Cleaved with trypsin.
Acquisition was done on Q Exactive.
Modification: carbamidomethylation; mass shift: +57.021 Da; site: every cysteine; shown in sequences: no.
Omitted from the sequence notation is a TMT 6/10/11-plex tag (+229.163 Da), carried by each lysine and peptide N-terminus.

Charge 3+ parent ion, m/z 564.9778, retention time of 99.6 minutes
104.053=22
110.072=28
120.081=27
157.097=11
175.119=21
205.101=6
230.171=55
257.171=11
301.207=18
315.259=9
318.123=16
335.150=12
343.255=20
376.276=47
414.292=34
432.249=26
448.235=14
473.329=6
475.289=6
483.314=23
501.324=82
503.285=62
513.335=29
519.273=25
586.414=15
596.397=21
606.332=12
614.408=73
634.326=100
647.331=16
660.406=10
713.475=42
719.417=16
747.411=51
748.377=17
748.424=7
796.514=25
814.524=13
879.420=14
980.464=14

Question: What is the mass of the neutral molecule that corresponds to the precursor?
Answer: 1691.912 Da, which is the difference m/z − 1.00728 multiplied by 3.

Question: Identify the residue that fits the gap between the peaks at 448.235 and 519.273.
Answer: The gap comes to 71.038. The residue that fits is alanine (A), residue mass 71.037.

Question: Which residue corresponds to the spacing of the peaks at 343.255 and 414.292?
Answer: Here the gap is 71.037, a match for alanine (A) with its residue mass of 71.037.

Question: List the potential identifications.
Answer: LASLVTMTQALCR
Assignment confidence: almost certain

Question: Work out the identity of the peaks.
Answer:
| m/z | ion |
|---|---|
| 175.12 | y(1)+ |
| 335.15 | y(2)+ |
| 448.24 | y(3)+ |
| 519.27 | y(4)+ |
| 647.33 | y(5)+ |
| 748.38 | y(6)+ |
| 879.42 | y(7)+ |
| 980.46 | y(8)+ |
| 343.26 | b(1)+ |
| 414.29 | b(2)+ |
| 501.32 | b(3)+ |
| 614.41 | b(4)+ |
| 713.48 | b(5)+ |
| 814.52 | b(6)+ |
| 318.12 | y(2)-NH3+ |
| 483.31 | b(3)-H2O+ |
| 596.40 | b(4)-H2O+ |
| 796.51 | b(6)-H2O+ |
| 315.26 | a(1)+ |
| 473.33 | a(3)+ |
| 586.41 | a(4)+ |
| 104.05 | M immonium |
| 230.17 | cleaved tag |
Likely interfering peptide: AMAMLIATFHK/3 at m/z 564.66, with y(1)+ 376.28, b(2)+ 432.25, b(3)+ 503.29, y(2)+ 513.34, b(4)+ 634.33, y(3)+ 660.41, b(5)+ 747.41